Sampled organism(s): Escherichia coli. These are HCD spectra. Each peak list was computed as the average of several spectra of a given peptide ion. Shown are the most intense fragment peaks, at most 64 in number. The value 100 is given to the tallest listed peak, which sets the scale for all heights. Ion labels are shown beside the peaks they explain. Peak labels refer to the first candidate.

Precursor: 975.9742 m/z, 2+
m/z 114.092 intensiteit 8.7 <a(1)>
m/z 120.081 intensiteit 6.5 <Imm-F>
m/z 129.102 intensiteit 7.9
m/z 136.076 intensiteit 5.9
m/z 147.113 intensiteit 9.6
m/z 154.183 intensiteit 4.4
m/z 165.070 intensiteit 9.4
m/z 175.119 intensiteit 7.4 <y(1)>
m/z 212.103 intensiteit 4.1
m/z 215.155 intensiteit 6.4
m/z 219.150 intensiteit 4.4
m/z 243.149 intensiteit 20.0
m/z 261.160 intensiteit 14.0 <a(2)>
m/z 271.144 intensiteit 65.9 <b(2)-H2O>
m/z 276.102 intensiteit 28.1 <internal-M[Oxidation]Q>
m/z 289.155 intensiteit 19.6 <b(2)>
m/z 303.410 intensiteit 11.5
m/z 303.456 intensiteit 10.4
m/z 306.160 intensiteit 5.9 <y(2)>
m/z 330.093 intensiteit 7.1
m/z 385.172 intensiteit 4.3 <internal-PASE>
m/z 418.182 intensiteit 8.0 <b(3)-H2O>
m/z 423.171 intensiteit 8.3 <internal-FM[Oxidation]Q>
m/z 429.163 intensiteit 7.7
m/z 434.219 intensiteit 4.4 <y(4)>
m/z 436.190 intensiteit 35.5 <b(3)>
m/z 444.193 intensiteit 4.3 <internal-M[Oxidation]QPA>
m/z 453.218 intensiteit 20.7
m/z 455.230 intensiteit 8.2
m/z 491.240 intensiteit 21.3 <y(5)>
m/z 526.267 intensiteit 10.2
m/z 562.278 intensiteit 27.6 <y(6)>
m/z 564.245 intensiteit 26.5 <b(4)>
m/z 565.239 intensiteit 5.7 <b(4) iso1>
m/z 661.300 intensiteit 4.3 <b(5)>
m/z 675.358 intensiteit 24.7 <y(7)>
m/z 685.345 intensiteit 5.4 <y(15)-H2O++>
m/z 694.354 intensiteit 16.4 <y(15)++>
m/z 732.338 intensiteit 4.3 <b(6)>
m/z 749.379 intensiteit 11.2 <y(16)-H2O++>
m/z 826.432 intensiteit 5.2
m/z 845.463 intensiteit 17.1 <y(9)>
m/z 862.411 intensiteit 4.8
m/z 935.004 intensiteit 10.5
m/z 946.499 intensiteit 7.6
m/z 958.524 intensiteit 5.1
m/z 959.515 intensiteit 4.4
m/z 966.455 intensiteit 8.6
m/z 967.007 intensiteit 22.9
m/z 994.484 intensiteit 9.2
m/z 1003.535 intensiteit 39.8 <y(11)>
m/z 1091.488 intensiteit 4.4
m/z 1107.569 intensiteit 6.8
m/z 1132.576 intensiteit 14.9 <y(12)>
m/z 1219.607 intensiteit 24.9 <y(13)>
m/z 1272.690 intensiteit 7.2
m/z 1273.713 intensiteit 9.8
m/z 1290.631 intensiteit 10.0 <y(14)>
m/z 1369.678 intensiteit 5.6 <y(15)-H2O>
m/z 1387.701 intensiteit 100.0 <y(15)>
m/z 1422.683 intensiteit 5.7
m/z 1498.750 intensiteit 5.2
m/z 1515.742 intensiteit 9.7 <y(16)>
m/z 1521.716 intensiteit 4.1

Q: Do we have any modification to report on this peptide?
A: Yes. Reportable: acetylation on the N-terminus and oxidation on M3.

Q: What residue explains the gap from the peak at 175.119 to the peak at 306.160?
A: The match is methionine (M): gap 131.041, residue mass 131.040.

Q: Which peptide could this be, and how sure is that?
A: [Acetyl]-VFM[Oxidation]QPASEGTGIIAGGAMR
Match confidence: 0.99

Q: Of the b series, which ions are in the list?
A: b2, b3, b4, b5 and b6.

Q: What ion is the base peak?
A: The ion y(15) gives the peak at m/z 1387.701; it corresponds to the last 15 residues (PASEGTGIIAGGAMR), charge 1+.